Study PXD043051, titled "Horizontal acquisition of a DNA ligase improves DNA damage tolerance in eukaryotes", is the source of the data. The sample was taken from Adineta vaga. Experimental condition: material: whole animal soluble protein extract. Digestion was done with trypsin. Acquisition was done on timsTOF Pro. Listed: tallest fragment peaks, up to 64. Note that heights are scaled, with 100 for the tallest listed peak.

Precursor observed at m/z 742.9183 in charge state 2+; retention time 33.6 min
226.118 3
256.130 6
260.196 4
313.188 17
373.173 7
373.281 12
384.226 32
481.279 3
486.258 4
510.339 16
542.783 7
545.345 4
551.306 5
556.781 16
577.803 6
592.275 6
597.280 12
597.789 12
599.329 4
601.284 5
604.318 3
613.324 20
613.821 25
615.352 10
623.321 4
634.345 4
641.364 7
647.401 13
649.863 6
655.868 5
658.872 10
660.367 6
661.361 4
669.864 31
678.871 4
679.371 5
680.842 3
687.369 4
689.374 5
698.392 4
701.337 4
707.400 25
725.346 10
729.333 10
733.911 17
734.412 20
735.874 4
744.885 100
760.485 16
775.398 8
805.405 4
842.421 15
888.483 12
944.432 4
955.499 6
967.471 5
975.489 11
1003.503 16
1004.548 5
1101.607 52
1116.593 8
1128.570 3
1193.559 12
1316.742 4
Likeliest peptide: APSKPEDLHHLIK - confident, 99%
Monoisotopic mass: 1483.8147 Da
Precursor mass error: +4.9 ppm
Bond coverage: 11 of 12
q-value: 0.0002
Termini: one end was not made by the enzyme
Residues whose order the peaks leave open: E6-D7
Fragment annotation: 1101.607 -> y9, 384.226 -> b4, 669.864 -> b12(2+), 613.821 -> b11(2+) M+1, 707.400 -> y12(2+), 734.412 -> precursor-NH3(2+), 613.324 -> b11(2+), 313.188 -> internal PSK, 733.911 -> precursor-H2O(2+), 760.485 -> y6, 556.781 -> b10(2+), 510.339 -> y4, 647.401 -> y5, 373.281 -> y3, 975.489 -> b9, 658.872 -> y11(2+), 729.333 -> internal PEDLHH, 615.352 -> y10(2+), 725.346 -> b7, 256.130 -> b3, 592.275 -> internal PEDLH, 649.863 -> y11-H2O(2+), 551.306 -> y9(2+), 1004.548 -> y8, 1316.742 -> y11, 698.392 -> y12-H2O(2+), 661.361 -> b12-NH3(2+), 260.196 -> y2, 604.318 -> b11-H2O(2+), 481.279 -> b5